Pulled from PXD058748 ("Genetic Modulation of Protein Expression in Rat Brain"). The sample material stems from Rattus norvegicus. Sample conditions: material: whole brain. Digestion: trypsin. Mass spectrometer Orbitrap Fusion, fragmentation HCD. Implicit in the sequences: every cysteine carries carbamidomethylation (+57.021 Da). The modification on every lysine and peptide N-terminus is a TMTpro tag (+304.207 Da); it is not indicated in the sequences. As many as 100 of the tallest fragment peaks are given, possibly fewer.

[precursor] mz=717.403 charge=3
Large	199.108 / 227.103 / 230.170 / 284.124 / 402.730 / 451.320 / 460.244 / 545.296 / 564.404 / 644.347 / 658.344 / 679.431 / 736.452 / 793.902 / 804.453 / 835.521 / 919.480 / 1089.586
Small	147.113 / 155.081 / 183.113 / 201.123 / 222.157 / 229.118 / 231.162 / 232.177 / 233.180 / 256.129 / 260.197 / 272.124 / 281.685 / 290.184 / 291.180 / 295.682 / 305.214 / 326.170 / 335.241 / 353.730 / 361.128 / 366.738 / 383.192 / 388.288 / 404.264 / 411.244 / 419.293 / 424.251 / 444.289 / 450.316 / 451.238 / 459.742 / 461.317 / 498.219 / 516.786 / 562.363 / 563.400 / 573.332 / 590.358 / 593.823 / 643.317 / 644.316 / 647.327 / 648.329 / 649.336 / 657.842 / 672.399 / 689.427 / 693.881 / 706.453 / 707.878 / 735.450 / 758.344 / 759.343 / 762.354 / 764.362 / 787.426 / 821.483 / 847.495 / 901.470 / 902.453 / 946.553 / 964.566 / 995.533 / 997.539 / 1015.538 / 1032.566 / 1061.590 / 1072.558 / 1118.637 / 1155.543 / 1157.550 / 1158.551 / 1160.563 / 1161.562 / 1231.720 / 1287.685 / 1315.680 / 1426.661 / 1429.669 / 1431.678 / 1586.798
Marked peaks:
155.081,GP internal
199.108,PE-28 internal
201.123,EV-28 internal
227.103,PE internal
229.118,EV internal
231.162,b1^2+
272.124,VGD internal
284.124,GPE internal
295.682,b2^2+
305.214,cleaved tag
326.170,PEV internal
383.192,DLGP internal
402.730,b4^2+
451.238,b5-18^2+
451.320,y1
460.244,b5^2+
461.317,b1
498.219,PEVGD internal
516.786,b6^2+
545.296,b7^2+
562.363,a2
564.404,y2
573.332,b2-17
590.358,b2
593.823,b8^2+
649.336,b9-18^2+
658.344,b9^2+
672.399,b3-17
679.431,y3
689.427,b3
707.878,b10^2+
736.452,y4
787.426,b4-17
793.902,b12^2+
804.453,b4
835.521,y5
901.470,b5-18
902.453,b5-17
919.480,b5
946.553,y6-18
964.566,y6
1015.538,b6-17
1032.566,b6
1061.590,a7
1072.558,b7-17
1089.586,b7
1118.637,y8
1231.720,y9
1287.685,a9
1315.680,b9
1586.798,b12
First choice: REVDDLGPEVGDIK - very high
Mods: only the fixed ones | Formula: C81[13C]14H158N20[15N]4O31 | Source protein: RNA helicase (Dhx15, D3ZD97) | Protein's organism: Rattus norvegicus | Neutral mass: 2149.187 Da | Order not fixed by the main ion series: none